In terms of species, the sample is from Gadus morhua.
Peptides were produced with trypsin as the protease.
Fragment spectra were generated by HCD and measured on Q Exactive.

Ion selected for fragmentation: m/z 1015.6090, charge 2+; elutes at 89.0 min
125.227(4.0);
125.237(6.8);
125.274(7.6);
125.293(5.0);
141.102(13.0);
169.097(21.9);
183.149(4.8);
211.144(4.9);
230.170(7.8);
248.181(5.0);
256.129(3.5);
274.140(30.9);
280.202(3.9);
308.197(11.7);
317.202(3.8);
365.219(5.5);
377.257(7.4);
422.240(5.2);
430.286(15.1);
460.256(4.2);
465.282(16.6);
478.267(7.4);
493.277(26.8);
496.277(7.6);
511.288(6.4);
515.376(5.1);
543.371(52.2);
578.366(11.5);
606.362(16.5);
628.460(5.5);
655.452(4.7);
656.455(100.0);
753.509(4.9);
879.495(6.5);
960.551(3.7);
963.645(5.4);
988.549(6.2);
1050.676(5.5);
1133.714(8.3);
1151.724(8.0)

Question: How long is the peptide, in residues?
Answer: Length: 19 residues.

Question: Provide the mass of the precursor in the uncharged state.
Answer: 2029.203 Da, i.e. (m/z − 1.00728) × 2.

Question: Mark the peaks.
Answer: 274.140 (y3); 879.495 (y10); 317.202 (b1); 430.286 (b2); 543.371 (b3); 656.455 (b4); 753.509 (b5); 963.645 (b7); 1050.676 (b8); 1151.724 (b9); 256.129 (y3-H2O); 1133.714 (b9-H2O); 515.376 (a3); 628.460 (a4); 141.102 (internal-PA-CO); 169.097 (internal-PA); 183.149 (internal-LP-CO); 211.144 (internal-LP); 308.197 (internal-LPP); 365.219 (internal-PPIG); 422.240 (internal-PPIGG); 493.277 (internal-PPIGGA); 496.277 (internal-PPLST); 230.170 (tag ion)

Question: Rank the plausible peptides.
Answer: [TMT6plex]-SLLLPPLSTPPIGGAIPAS
Confidence: high, 99%

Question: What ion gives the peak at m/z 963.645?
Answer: It is b7 at m/z 963.645: the first 7 residues (SLLLPPL), charge 1+.

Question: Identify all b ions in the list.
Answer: b1, b2, b3, b4, b5, b7, b8 and b9.

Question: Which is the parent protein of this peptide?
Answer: Protein C10 (grcc10, A0A8C4Z301), residues 104 to 122.

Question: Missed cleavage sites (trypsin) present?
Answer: None.